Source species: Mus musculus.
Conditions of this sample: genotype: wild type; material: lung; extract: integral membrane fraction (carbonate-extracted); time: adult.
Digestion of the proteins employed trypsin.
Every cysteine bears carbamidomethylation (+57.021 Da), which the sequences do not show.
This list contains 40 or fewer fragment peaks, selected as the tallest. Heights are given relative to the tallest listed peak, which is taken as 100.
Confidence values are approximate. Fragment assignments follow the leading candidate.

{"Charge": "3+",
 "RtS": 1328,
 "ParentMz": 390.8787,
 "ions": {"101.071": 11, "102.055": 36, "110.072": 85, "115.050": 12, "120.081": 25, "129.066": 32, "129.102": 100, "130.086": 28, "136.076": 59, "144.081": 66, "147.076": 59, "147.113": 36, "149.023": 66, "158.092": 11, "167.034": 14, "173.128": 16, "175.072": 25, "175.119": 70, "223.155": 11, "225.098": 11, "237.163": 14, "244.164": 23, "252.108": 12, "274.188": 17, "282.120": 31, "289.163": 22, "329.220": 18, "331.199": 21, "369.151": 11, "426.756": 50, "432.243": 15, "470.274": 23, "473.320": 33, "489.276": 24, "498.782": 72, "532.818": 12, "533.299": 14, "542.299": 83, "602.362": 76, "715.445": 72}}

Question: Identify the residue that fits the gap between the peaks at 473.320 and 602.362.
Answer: The distance between the peaks is 129.042, which fits the residue mass of glutamate (E), 129.043.

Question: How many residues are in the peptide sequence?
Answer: The peptide has 11 residues.

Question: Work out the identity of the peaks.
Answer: 102.055 immonium E; 110.072 immonium H; 147.076 a2+; 158.092 y1-NH3+; 175.072 b2+; 175.119 y1+; 225.098 int(SH); 237.163 y4++; 274.188 y2+; 282.120 int(GSH); 369.151 int(SGSH); 426.756 y7++; 470.274 y8++; 473.320 y4+; 498.782 y9++; 533.299 y10-H2O++; 542.299 y10++; 602.362 y5+; 715.445 y6+

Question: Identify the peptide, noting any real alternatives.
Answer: {"SSGSHLEAKVR": "99%"}

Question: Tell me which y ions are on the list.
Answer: y1, y2, y4, y5, y6, y7, y8, y9 and y10.

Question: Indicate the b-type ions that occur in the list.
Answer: b2.

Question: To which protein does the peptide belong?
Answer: Voltage-gated monoatomic cation channel TMEM109 (Tmem109, Q3UBX0), residues 207 to 217.